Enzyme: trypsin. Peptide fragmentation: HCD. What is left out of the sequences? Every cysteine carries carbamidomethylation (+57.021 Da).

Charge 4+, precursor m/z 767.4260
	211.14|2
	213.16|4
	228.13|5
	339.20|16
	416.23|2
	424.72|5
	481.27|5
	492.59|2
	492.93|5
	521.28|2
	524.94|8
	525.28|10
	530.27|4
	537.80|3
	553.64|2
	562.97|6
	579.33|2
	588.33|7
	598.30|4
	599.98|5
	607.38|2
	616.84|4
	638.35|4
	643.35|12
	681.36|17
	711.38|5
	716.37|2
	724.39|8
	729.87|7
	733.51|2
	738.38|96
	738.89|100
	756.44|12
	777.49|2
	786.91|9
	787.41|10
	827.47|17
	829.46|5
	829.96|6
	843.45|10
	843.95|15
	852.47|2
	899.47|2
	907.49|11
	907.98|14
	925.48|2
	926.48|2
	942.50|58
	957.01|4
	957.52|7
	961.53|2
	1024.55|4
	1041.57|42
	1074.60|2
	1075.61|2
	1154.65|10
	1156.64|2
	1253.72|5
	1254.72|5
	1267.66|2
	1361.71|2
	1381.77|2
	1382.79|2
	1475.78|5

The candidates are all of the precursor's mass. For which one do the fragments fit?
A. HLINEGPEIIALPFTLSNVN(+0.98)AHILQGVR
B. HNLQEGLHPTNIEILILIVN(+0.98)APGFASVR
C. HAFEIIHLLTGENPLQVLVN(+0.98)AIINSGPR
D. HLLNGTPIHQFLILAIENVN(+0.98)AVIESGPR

Best fit: C
Compare the matched b and y ions: 0 for A, 2 for B, 31 for C and 1 for D.

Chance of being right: 0.99
Interpreted peaks:
y4	416.23
y5	530.27
y6	643.35
y7	756.44
y8	827.47
y9	942.50
y10	1041.57
y10++	521.28
y11	1154.65
y12	1253.72
y13	1381.77
b5	598.30
b6	711.38
b7++	424.72
b8	961.53
b8++	481.27
b9	1074.60
b9++	537.80
b10++	588.33
b11++	616.84
b12	1361.71
b12++	681.36
b13	1475.78
b13++	738.38
b13+++	492.59
b14++	786.91
b14+++	524.94
b15++	843.45
b16++	907.49
b17++	957.01
b17+++	638.35
y9-NH3	925.48
y10-NH3	1024.55
b10-H2O++	579.33
b13-NH3++	729.87
int PL	211.14
int VL	213.16
int QV	228.13
int PLQ	339.20
b14+++ 13C	525.28
b13++ 13C	738.89
b14++ 13C	787.41
b15++ 13C	843.95
b16++ 13C	907.98
b17++ 13C	957.52
b9 13C	1075.61
y12 13C	1254.72